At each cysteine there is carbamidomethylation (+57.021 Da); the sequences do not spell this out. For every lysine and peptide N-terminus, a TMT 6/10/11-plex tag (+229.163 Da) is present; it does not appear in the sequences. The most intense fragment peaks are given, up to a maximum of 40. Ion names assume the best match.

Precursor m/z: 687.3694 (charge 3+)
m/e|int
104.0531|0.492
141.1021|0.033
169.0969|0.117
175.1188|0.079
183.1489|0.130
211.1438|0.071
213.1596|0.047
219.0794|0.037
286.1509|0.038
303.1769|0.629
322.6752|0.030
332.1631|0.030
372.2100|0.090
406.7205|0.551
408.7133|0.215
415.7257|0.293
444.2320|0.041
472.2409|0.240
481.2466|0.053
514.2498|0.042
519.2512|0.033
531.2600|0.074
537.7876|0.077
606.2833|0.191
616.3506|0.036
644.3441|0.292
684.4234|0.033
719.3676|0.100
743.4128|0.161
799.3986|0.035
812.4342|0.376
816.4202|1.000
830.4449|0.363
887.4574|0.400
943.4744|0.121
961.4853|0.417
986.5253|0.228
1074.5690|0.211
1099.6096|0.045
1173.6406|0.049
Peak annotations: 175.12: y(1) +R, 303.18: y(2) +Q, 519.25: y(4) +TD, 606.28: y(5) +S, 719.37: y(6) +L, 816.42: y(7) +P, 408.71: y(7)++, 887.46: y(8) +A, 444.23: y(8)++, 986.53: y(9) +V, 1099.61: y(10) +L, 531.26: b(3) +DEG, 644.34: b(4) +I, 743.41: b(5) +V, 830.44: b(6) +S, 961.49: b(7) +M, 1074.57: b(8) +L, 1173.64: b(9) +V, 286.15: y(2)-NH3, 799.40: y(7)-NH3, 812.43: b(6)-H2O, 943.47: b(7)-H2O, 616.35: a(4), 141.10: internal-AP-CO, 169.10: internal-AP, 183.15: internal-PL-CO, 211.14: internal-PL, 213.16: internal-IV, 219.08: internal-SM, 332.16: internal-SML, 514.25: internal-PLSTD, 104.05: immonium M
Sequences that fit: {"DEGIVSMLVAPLSTDQR": "confident, 99%"}
PTMs: only the fixed ones | Calculated mass: 2059.0822 Da | Explained intensity: 82% | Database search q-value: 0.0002 | Protein: GAF domain-containing protein (DQK91_11215, A0A6P1ZK94) | Measured neutral mass: 2059.086 Da

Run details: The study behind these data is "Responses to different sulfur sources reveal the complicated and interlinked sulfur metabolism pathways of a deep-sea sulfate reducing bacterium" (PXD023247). Organism(s): Oceanidesulfovibrio marinus. Recorded for this sample: run type: fraction series; strain: CS1; material: cells. Protease for the digest: trypsin. Spectra were acquired by HCD fragmentation; the instrument was Q Exactive Plus.